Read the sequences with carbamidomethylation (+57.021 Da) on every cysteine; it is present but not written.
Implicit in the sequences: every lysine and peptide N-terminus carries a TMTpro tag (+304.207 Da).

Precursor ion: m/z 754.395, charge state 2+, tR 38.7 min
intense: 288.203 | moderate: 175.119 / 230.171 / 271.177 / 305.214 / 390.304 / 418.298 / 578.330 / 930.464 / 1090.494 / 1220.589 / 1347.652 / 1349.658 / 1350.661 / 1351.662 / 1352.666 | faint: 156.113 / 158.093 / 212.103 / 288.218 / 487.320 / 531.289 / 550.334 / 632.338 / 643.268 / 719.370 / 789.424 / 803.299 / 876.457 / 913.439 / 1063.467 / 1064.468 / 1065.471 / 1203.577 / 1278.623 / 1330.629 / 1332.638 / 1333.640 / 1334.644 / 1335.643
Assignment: LCPNSTGADIR [confident, 99%]
Modifications: only the fixed ones; Molecular formula: C56[13C]7H107N17[15N]2O21S; Calculated monoisotopic mass: 1506.7785 Da; Intensity explained: 66%; Bond coverage: 7 of 10; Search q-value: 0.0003; Precursor neutral mass: 1506.775 Da; Residues the ladder does not order: P3-N4, G7-D9
Fragment assignments:
  158.093 y1-NH3
  175.119 y1
  212.103 PN internal
  271.177 y2-NH3
  288.203 y2
  305.214 intact tag
  390.304 a1
  418.298 b1
  531.289 y5
  550.334 a2
  578.330 b2
  632.338 y6
  719.370 y7
  789.424 b4
  876.457 b5
  913.439 y9-NH3
  930.464 y9
  1090.494 y10
  1220.589 b9

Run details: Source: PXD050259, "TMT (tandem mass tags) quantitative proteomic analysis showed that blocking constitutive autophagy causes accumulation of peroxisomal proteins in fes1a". Biological source: Arabidopsis thaliana. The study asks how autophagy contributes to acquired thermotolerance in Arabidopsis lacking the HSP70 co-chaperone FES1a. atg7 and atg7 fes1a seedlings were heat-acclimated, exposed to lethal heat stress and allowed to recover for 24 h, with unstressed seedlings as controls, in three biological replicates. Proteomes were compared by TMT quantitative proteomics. Conditions of this sample: material: seedlings; medium: MS solid medium. The protein sample was treated with trypsin for digestion. Instrument used: Q Exactive HF. Fragmentation used: HCD.